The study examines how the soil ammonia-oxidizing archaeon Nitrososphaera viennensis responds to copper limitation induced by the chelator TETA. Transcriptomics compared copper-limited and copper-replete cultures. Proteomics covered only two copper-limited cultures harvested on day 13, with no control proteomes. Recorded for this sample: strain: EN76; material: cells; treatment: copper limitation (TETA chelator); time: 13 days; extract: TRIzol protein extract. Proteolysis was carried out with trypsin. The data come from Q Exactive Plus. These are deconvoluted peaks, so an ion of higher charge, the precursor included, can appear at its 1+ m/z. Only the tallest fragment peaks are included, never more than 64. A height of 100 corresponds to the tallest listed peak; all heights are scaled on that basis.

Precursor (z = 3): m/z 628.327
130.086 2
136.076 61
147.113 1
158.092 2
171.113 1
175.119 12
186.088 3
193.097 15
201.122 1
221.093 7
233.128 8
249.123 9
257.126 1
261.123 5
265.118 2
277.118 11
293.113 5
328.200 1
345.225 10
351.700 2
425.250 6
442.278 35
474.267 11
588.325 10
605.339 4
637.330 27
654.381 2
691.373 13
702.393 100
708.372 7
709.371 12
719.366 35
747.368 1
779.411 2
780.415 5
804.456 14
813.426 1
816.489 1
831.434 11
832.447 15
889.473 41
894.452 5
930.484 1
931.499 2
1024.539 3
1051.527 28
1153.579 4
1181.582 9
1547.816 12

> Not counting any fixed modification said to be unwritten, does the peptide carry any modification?
No, nothing to report.

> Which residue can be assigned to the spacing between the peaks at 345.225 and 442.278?
Spacing 97.053 -> proline (P), residue mass 97.053.

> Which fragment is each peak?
{"702.39": "y6", "136.08": "Y immonium", "889.47": "b9", "719.37": "b7", "442.28": "y4", "1051.53": "y9", "193.10": "int GY-28", "832.45": "b8", "804.46": "a8", "691.37": "a7", "175.12": "y1", "831.43": "y7", "345.23": "y3", "588.33": "b6", "1181.58": "b11", "233.13": "int PY-28", "221.09": "int GY", "425.25": "y4-17", "293.11": "int YE", "261.12": "int PY", "605.34": "y5", "1153.58": "a11", "265.12": "int YE-28", "158.09": "y1-17", "351.70": "y6^2+", "171.11": "int IG", "813.43": "y7-18", "328.20": "y3-17"}

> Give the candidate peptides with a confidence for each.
{"VRGFAGMIGYEPYPGIR": 0.99}

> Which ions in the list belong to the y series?
y1, y3, y4, y5, y6, y7 and y9.

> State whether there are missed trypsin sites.
No cut occurred after R2, so the count is 1.

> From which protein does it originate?
Glutamyl-tRNA(Gln) amidotransferase subunit E (gatE, A0A060HG15), residues 327 to 343.